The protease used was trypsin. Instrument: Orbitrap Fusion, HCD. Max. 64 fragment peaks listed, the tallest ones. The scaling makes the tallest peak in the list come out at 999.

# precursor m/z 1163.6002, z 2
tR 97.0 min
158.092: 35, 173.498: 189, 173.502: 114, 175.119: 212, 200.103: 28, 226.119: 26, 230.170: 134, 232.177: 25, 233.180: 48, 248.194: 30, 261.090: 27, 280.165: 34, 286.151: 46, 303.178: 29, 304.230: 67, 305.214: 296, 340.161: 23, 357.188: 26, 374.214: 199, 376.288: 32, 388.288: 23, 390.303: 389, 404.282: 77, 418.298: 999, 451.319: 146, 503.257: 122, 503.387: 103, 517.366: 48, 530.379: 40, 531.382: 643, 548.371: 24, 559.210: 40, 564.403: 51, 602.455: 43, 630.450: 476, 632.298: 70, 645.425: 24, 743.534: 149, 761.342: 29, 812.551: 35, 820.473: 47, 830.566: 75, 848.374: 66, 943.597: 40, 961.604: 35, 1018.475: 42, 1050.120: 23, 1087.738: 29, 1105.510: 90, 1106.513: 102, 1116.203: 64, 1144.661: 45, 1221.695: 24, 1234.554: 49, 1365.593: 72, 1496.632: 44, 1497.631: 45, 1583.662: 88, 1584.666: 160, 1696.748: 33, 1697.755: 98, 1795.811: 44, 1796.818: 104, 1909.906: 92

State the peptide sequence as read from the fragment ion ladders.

With a charge of 2+, the precursor at m/z 1163.6002 amounts to 2325.186 Da as a neutral molecule.

y series, C-terminal end first, starting from the mass of water plus a proton (19.018):
y1 175.119: +156.101 = R
y2 303.178: +128.059 = Q
y3 374.214: +71.036 = A
y4 503.257: +129.043 = E
y5 632.298: +129.041 = E
y6 761.342: +129.044 = E
y7 848.374: +87.032 = S
y9 1018.475: +170.101 = a gap consistent with A + V, or G + L/I
y10 1105.510: +87.035 = S
y11 1234.554: +129.044 = E
y12 1365.593: +131.039 = M
y13 1496.632: +131.039 = M
y14 1583.662: +87.030 = S
y15 1696.748: +113.086 = L/I
y16 1795.811: +99.063 = V
Interval from the last y ion to the full peptide (MH+): 530.38 = perhaps L/I + L/I, after taking off the terminal +304.21

Take a proton (1.007) as the start and read the b series from the N-terminus:
b1 418.298: +417.291 = L/I with the terminal +304.21
b2 531.382: +113.084 = L/I
b3 630.450: +99.068 = V
b4 743.534: +113.084 = L/I
b5 830.566: +87.032 = S
b6 961.604: +131.038 = M
b8 1221.695: +260.091 = a gap consistent with E + M

Result: (+304.21)-LLVLSMMES<gap 170.101>SEEEAQR, incomplete where a mass is shown. Read L as L or I.

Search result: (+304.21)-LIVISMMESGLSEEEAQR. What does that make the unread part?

- GL: calculated 170.106, observed 170.101
Peptide mass: 2325.188 Da (calculated).

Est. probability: 99%
Matched peaks: 158.092: y1-NH3+, 175.119: y1+, 200.103: internal AQ, 261.090: internal ME, 286.151: y2-NH3+, 303.178: y2+, 305.214: cleaved tag, 357.188: y3-NH3+, 374.214: y3+, 390.303: a1+, 418.298: b1+, 503.257: y4+, 503.387: a2+, 531.382: b2+, 602.455: a3+, 630.450: b3+, 632.298: y5+, 743.534: b4+, 761.342: y6+, 812.551: b5-H2O+, 830.566: b5+, 848.374: y7+, 943.597: b6-H2O+, 961.604: b6+, 1018.475: y9+, 1105.510: y10+, 1106.513: y10+ isotope, 1221.695: b8+, 1234.554: y11+, 1365.593: y12+, 1496.632: y13+, 1497.631: y13+ isotope, 1583.662: y14+, 1584.666: y14+ isotope, 1696.748: y15+, 1795.811: y16+